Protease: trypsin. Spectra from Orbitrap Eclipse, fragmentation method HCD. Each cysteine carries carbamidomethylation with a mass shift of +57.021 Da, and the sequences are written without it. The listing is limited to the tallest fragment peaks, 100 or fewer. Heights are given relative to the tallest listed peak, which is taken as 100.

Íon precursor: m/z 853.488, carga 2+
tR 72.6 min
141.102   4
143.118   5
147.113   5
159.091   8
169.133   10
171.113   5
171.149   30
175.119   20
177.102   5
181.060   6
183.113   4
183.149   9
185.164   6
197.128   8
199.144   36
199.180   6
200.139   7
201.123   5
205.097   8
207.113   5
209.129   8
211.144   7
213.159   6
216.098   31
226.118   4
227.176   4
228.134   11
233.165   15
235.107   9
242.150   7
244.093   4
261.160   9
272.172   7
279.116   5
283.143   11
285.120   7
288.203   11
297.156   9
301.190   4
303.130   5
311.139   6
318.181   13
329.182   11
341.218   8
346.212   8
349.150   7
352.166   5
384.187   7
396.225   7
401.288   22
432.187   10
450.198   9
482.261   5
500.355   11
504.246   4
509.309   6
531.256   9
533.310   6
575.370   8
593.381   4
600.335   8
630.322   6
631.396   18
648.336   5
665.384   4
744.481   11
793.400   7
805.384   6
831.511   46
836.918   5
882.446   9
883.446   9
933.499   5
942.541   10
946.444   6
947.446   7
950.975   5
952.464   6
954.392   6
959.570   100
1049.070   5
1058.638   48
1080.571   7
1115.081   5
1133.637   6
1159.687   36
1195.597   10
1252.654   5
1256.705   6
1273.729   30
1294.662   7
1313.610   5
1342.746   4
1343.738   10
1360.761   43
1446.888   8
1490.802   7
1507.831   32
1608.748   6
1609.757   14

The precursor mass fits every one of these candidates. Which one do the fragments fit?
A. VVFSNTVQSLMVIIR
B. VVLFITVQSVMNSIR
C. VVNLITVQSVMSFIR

Final answer: A, VVFSNTVQSLMVIIR. The number of matched b and y ions is 16 for A, 4 for B and 4 for C.

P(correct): 99%
Peak identities: 175.119 y1; 288.203 y2; 401.288 y3; 500.355 y4; 631.396 y5; 744.481 y6; 831.511 y7; 959.570 y8; 1058.638 y9; 1159.687 y10; 1273.729 y11; 1360.761 y12; 1507.831 y13; 199.144 b2; 346.212 b3; 648.336 b6; 942.541 y8-NH3; 1256.705 y11-NH3; 1342.746 y12-H2O; 1343.738 y12-NH3; 1490.802 y13-NH3; 630.322 b6-H2O; 171.149 a2; 183.113 int. TV-H2O; 185.164 int. VI-CO; 199.180 int. II-CO; 200.139 int. VQ-CO; 201.123 int. TV; 207.113 int. FS-CO; 213.159 int. VI; 216.098 int. NT; 227.176 int. II; 228.134 int. VQ; 235.107 int. FS; 285.120 int. SNT-H2O; 303.130 int. SNT; 329.182 int. TVQ; 349.150 int. FSN; 450.198 int. FSNT